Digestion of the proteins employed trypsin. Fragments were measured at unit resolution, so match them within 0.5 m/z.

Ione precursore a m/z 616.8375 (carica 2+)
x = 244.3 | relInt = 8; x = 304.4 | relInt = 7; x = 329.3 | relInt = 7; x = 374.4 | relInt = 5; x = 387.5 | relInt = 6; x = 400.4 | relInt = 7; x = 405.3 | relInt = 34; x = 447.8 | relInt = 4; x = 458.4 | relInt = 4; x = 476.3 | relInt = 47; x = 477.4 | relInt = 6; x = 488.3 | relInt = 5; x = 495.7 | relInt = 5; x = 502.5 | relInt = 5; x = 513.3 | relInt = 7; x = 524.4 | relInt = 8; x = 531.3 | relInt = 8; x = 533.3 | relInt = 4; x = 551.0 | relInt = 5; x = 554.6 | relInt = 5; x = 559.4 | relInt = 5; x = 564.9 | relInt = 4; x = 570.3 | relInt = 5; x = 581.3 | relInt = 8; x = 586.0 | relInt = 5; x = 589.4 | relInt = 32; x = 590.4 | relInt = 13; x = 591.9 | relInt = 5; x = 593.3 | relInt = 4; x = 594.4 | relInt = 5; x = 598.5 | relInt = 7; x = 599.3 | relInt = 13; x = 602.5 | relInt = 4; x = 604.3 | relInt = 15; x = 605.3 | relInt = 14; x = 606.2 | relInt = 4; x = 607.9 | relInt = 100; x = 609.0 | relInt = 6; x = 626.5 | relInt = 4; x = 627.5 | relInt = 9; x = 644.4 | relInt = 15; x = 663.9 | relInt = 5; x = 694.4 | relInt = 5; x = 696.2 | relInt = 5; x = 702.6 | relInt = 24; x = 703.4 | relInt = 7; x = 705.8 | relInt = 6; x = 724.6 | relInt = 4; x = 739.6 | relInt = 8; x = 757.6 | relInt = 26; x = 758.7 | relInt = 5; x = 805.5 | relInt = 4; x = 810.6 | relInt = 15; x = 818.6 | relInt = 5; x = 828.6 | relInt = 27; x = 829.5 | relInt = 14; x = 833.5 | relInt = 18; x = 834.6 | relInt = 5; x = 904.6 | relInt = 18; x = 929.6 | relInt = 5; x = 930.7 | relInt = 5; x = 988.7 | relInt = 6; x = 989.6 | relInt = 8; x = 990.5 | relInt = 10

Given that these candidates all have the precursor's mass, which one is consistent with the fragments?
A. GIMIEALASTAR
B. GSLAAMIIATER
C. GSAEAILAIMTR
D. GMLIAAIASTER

B; GSLAAMIIATER. The counts of b and y ions that match are 2 for A, 15 for B, 0 for C and 6 for D.

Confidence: very high, 99%
Peak labels:
y2 304.4
y3 405.3
y4 476.3
y5 589.4
y6 702.6
y7 833.5
y8 904.6
b4 329.3
b5 400.4
b6 531.3
b7 644.4
b8 757.6
b9 828.6
b10 929.6
y4-H2O 458.4
b6-H2O 513.3
b7-H2O 626.5
b8-H2O 739.6
b9-H2O 810.6
parent-H2O 2+ 607.9
y4 isotope 477.4
y5 isotope 590.4
y6 isotope 703.4
b8 isotope 758.7
b9 isotope 829.5
y7 isotope 834.6